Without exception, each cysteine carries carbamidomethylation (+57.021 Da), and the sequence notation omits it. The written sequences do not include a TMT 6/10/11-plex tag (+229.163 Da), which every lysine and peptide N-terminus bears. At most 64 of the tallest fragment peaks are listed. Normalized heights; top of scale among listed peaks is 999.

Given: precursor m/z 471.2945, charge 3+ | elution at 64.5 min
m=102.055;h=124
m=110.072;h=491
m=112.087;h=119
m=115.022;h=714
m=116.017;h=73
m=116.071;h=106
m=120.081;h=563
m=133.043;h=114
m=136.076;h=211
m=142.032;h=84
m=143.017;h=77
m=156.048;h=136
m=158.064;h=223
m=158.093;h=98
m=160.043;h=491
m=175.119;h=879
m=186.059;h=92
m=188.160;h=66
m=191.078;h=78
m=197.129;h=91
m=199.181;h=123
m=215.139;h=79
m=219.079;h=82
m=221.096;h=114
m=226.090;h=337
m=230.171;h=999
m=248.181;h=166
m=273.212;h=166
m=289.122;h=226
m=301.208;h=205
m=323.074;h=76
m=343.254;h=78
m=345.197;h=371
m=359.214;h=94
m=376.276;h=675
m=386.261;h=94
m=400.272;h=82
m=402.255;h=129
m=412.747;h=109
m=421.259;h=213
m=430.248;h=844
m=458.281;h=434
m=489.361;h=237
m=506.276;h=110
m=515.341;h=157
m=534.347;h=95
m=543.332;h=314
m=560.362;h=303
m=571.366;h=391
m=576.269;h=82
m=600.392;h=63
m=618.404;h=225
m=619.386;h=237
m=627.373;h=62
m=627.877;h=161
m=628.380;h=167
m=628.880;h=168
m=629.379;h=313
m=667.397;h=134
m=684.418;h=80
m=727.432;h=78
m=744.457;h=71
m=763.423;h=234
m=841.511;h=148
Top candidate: DLLPPKDR, probability 98%
Theoretical neutral mass: 1410.8600 Da; Precursor error: +1.2 ppm; Intensity explained: 30%; Backbone bonds with an ion: 5 of 7; Measured neutral mass: 1410.862 Da; Stretches of unproven order: P5-D7
Fragment ions: 112.087 -> immonium R-NH3; 158.093 -> y1-NH3; 175.119 -> y1; 230.171 -> tag ion; 345.197 -> b1; 412.747 -> y5-NH3^2; 421.259 -> y5^2; 458.281 -> b2; 534.347 -> y7^2; 571.366 -> b3; 619.386 -> b7^2; 667.397 -> int. PPKD; 727.432 -> y4-NH3; 744.457 -> y4; 841.511 -> y5

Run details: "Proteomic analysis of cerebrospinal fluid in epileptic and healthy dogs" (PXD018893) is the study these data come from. Sample source (organism): Canis lupus familiaris. Sample conditions: material: cerebrospinal fluid. The protein sample was treated with trypsin for digestion. For these measurements the instrument was Q Exactive Plus.